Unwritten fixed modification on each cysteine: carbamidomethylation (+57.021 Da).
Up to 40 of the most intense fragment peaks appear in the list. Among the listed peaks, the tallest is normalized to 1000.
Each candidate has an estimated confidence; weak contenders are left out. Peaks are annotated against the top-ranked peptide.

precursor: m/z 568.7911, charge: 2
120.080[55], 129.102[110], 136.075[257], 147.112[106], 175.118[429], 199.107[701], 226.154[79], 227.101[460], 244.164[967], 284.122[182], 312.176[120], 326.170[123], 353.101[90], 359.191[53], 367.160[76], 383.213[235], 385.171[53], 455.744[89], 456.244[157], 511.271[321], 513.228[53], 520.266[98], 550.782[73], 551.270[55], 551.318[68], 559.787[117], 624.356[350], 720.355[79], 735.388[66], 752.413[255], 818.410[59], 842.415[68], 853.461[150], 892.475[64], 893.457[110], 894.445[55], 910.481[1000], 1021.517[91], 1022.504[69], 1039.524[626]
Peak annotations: 175.118 y1 +R | 312.176 y2 +H | 383.213 y3 +A | 511.271 y4 +Q | 624.356 y5 +L | 752.413 y6 +Q | 853.461 y7 +T | 910.481 y8 +G | 455.744 y8++ | 1039.524 y9 +E | 520.266 y9++ | 227.101 b2 +PE | 284.122 b3 +G | 385.171 b4 +T | 513.228 b5 +Q | 735.388 y6-NH3 | 892.475 y8-H2O | 893.457 y8-NH3 | 1021.517 y9-H2O | 1022.504 y9-NH3 | 367.160 b4-H2O | 199.107 a2 | 559.787 precursor-H2O++
Candidate sequences:
#1 PEGTQLQAHR (confidence 99%)
Elemental formula: C47H77N17O16
Precursor error: -5.1 ppm
Cleavages seen: 9 of 9
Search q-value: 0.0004
Source protein: Y-box-binding protein 3 (Ybx3, Q9JKB3)
Residues: 264-273
Species: Mus musculus
Precursor neutral mass: 1135.568 Da
Order not fixed by the main ion series: none

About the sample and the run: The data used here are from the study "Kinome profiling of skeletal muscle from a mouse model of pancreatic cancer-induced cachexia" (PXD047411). The sample analysed here came from Mus musculus. The digesting enzyme was trypsin. The spectra come from Q Exactive HF, and fragmentation was by HCD.